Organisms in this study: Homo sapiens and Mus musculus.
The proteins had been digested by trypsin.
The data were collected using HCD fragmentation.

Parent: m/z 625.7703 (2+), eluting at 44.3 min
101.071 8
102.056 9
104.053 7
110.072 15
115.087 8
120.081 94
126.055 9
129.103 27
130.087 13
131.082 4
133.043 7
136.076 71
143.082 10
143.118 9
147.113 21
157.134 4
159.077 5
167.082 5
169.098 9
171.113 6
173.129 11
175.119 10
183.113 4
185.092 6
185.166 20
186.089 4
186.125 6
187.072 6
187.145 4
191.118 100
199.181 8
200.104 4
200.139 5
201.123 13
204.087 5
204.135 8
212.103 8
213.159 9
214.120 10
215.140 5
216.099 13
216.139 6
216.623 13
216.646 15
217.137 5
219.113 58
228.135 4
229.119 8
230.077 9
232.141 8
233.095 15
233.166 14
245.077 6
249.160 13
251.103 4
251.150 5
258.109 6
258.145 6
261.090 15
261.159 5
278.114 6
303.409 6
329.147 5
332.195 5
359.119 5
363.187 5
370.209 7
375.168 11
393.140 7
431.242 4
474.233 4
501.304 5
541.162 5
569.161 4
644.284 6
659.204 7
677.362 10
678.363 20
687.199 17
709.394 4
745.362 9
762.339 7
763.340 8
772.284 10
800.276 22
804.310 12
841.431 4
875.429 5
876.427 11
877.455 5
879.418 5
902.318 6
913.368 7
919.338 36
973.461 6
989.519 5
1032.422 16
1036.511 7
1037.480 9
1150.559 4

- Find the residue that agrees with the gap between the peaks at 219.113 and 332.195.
  Observed difference: 113.082. Matching residue: leucine or isoleucine (L/I). Residue mass: 113.084.

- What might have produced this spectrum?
  AFIDC(+57.02)C(+57.02)NHIT
Confidence in the match: 0.99
Close rivals: none

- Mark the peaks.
  191.118 [a2] | 120.081 [Imm-F] | 219.113 [b2] | 919.338 [y7] | 1032.422 [y8] | 110.072 [Imm-H] | 804.310 [y6] | 102.056 [y1-H2O] | 370.209 [y3] | 133.043 [Imm-C(cam)] | 644.284 [y5] | 902.318 [y7-NH3] | 215.140 [y2-H2O] | 332.195 [b3]

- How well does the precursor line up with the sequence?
  The calculated value is m/z 625.7683, and the resulting error is +3.3 ppm.

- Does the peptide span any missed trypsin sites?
  No site was missed.